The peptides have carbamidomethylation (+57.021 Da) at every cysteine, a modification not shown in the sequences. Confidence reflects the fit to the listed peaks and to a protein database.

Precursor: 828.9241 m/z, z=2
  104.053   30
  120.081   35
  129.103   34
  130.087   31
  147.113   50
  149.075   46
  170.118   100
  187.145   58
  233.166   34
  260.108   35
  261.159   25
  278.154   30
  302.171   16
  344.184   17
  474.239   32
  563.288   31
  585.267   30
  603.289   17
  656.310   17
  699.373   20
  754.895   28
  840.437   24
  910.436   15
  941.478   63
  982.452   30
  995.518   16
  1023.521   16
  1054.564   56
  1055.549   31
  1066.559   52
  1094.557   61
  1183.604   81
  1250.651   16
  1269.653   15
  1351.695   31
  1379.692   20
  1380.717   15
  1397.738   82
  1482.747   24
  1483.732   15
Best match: no reliable match
Precursor neutral mass: 1655.834 Da

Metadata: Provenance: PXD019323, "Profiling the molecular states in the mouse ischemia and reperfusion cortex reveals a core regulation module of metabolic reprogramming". This one is from Mus musculus. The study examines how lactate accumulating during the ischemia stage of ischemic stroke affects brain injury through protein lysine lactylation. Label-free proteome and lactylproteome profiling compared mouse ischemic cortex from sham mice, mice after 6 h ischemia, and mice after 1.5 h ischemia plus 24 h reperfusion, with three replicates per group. The digestion used trypsin. Acquisition: HCD on Q Exactive Plus.